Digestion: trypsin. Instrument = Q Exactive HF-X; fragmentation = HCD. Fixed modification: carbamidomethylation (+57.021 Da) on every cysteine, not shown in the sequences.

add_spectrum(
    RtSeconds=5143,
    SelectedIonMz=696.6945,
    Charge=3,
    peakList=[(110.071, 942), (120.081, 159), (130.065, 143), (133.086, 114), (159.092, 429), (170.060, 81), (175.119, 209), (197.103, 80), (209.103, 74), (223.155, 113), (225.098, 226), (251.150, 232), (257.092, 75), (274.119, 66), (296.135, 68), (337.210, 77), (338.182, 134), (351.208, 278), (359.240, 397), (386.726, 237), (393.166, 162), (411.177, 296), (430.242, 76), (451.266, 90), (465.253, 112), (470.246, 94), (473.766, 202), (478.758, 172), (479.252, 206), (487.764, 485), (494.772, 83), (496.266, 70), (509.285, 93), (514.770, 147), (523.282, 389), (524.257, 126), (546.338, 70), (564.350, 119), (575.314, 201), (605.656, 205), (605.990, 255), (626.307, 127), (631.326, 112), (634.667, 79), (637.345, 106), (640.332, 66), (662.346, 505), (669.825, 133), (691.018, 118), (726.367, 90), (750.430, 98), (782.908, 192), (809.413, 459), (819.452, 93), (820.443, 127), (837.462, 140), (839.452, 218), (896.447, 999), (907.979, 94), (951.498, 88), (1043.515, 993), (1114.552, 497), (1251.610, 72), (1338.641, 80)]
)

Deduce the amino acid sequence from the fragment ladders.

For precursor m/z 696.6945 and charge 3+: neutral mass 2087.062 Da.

From the C-terminus, the y series, with water plus one proton (19.018) as its origin:
y1 175.119: +156.101 = R
y3 359.240: +184.121 = perhaps A + L/I (order unknown)
y5 575.314: +216.074 = perhaps D + T, or E + S (order unknown)
y6 662.346: +87.032 = S
y7 809.413: +147.067 = F
y8 896.447: +87.034 = S
y9 1043.515: +147.068 = F
y10 1114.552: +71.037 = A
y11 1251.610: +137.058 = H
y12 1338.641: +87.031 = S
Taking the last y ion from MH+ leaves 749.43 = unidentified residues

b series read N-terminus first; origin at a proton (1.007):
b2 274.119: +273.112 = perhaps C(+57.02) + L/I, or S + W (order unknown)
b3 411.177: +137.058 = H
b4 524.257: +113.080 = L/I
b5 637.345: +113.088 = L/I
b6 750.430: +113.085 = L/I
b7 837.462: +87.032 = S

Partial sequence: <gap 273.112>HLLLSHAFSFS<gap 216.074><gap 184.121>R. Each L may be isoleucine.

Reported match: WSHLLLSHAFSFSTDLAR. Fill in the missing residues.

273.112 = WS (calculated 273.111)
216.074 = TD (calculated 216.075)
184.121 = LA (calculated 184.121)
Its calculated mass is 2087.059 Da, and the precursor gives 2087.062.

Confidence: 0.99
Ions assigned: 110.071 Imm-H | 120.081 Imm-F | 159.092 Imm-W | 175.119 y1 | 197.103 int(SH-CO) | 209.103 int(HA) | 223.155 int(HL-CO) | 225.098 int(SH) | 251.150 int(HL) | 274.119 b2 | 296.135 int(SHA) | 338.182 int(SHL) | 359.240 y3 | 393.166 b3-H2O | 411.177 b3 | 451.266 int(SHLL) | 478.758 b8-H2O 2+ | 487.764 b8 2+ | 496.266 a4 | 523.282 b9 2+ | 524.257 b4 | 575.314 y5 | 605.656 y16 3+ | 605.990 y16 3+ isotope | 626.307 y11 2+ | 631.326 b11-H2O 2+ | 634.667 y17 3+ | 637.345 b5 | 640.332 b11 2+ | 662.346 y6 | 669.825 y12 2+ | 691.018 p-NH3 3+ | 726.367 y13 2+ | 750.430 b6 | 782.908 y14 2+ | 809.413 y7 | 819.452 b7-H2O | 837.462 b7 | 839.452 y15 2+ | 896.447 y8 | 907.979 y16 2+ | 951.498 y17 2+ | 1043.515 y9 | 1114.552 y10 | 1251.610 y11 | 1338.641 y12